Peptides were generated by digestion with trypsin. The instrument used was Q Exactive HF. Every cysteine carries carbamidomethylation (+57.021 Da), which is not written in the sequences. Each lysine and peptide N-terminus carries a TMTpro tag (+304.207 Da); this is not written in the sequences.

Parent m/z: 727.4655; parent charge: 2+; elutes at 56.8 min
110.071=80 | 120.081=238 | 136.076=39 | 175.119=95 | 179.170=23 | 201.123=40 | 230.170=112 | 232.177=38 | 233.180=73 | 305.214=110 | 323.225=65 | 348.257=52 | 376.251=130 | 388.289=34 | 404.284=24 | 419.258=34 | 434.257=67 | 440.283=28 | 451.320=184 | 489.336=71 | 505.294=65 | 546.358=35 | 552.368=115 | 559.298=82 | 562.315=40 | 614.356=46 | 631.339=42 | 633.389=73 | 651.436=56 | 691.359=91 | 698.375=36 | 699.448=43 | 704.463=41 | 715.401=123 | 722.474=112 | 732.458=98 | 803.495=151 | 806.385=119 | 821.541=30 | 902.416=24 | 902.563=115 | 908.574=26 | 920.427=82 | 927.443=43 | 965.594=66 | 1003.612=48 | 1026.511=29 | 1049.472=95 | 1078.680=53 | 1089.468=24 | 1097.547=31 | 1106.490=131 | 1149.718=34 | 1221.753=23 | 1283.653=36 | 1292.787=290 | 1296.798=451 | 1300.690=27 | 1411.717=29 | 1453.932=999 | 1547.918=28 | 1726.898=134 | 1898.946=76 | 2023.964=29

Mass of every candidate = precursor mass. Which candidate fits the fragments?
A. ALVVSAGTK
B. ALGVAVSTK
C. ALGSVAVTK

C, peptide ALGSVAVTK. Match counts for b and y ions: 8 for A, 10 for B and 16 for C.

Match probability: 99%
Peak labels: 1453.93 -> precursor; 451.32 -> y1; 803.50 -> b6; 376.25 -> b1; 552.37 -> y2; 902.56 -> b7; 722.47 -> y4; 305.21 -> cleaved tag; 732.46 -> b5; 633.39 -> b4; 489.34 -> b2; 965.59 -> y7; 651.44 -> y3; 1078.68 -> y8; 348.26 -> a1; 1003.61 -> b8; 704.46 -> y4-H2O; 546.36 -> b3; 821.54 -> y5; 908.57 -> y6